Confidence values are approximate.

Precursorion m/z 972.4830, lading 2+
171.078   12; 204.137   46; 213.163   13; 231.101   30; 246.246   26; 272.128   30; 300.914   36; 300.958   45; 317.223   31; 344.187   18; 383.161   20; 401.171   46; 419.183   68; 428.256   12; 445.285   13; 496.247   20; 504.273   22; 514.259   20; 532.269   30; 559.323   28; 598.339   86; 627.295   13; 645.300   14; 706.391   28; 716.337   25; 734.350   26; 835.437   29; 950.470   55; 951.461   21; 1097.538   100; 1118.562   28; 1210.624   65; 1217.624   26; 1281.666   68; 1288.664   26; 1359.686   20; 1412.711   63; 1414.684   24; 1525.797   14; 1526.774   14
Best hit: TSTEIMALFDEFNQLGK 90%
Modifications: none
Formula: C86H134N20O29S
Error: +8.6 ppm
Explained intensity: 68%
Backbone bonds with an ion: 12 of 16
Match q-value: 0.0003
From protein: Macrolide ABC transporter ATP-binding protein (CKN69_01250, A0A5F0MHU3)
Location: 176-192
Taxon: Carnobacterium divergens
Matched peaks: 204.137 [y2] | 317.223 [y3] | 445.285 [y4] | 559.323 [y5] | 706.391 [y6] | 835.437 [y7] | 950.470 [y8] | 1097.538 [y9] | 1210.624 [y10] | 1281.666 [y11] | 1412.711 [y12] | 1525.797 [y13] | 419.183 [b4] | 532.269 [b5] | 734.350 [b7] | 428.256 [y4-NH3] | 171.078 [b2-H2O] | 272.128 [b3-H2O] | 401.171 [b4-H2O] | 514.259 [b5-H2O] | 645.300 [b6-H2O] | 716.337 [b7-H2O] | 504.273 [a5] | 231.101 [internal TE] | 344.187 [internal TEI]

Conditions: Experimental condition: material: bacterial cells; medium: meat simulation medium; time: exponential growth phase. Cleaved with trypsin. The peptide ions were fragmented by HCD; the mass spectrometer was Q Exactive HF-X.